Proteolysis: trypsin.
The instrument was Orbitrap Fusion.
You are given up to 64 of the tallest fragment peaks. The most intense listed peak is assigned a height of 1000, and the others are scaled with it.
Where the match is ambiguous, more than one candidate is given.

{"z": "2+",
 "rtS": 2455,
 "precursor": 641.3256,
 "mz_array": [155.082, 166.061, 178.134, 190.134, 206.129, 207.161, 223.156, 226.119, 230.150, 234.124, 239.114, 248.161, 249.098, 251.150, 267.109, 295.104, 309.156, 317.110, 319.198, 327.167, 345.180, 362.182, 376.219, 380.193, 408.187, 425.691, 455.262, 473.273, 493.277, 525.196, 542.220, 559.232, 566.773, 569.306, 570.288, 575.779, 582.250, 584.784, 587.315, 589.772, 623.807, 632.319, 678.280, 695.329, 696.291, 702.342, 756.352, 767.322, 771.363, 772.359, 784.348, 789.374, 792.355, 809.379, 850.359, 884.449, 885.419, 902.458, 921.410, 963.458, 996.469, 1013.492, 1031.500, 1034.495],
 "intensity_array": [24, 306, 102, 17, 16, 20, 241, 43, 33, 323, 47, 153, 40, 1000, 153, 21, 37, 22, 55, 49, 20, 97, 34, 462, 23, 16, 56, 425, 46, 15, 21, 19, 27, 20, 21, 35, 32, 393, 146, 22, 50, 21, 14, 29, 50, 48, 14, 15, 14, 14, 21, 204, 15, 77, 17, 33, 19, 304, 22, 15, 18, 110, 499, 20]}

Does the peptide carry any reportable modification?
None.

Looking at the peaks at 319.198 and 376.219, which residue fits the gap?
The gap amounts to 57.021; the matching residue is glycine (G) at residue mass 57.021.

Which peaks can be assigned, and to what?
251.150 b2, 1031.500 y10, 380.193 b3, 473.273 y5, 584.784 y11++, 902.458 y9, 223.156 a2, 789.374 y8, 248.161 y2, 267.109 int HE, 587.315 y6, 1013.492 y10-H2O, 362.182 b3-H2O, 809.379 b7, 455.262 y5-H2O, 319.198 y3, 327.167 int PGAT, 702.342 y7, 239.114 int HE-CO, 493.277 b4, 226.119 int PGA, 249.098 int HE-H2O, 575.779 y11-H2O++, 376.219 y4, 230.150 y2-H2O, 884.449 y9-H2O, 155.082 int PG, 317.110 int SDN, 570.288 y6-NH3, 632.319 parent-H2O++, 1034.495 b10, 569.306 y6-H2O, 792.355 b7-NH3, 963.458 b9, 771.363 y8-H2O

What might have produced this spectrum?
LHELSDNPGATK, 0.99

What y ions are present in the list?
y2, y3, y4, y5, y6, y7, y8, y9, y10 and y11.

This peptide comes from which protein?
Large ribosomal subunit protein uL15 (rplO, Q5LW38, Ruegeria pomeroyi), residues 3 to 14.

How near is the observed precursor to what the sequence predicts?
Against the calculated m/z of 641.3253, the error is +0.4 ppm.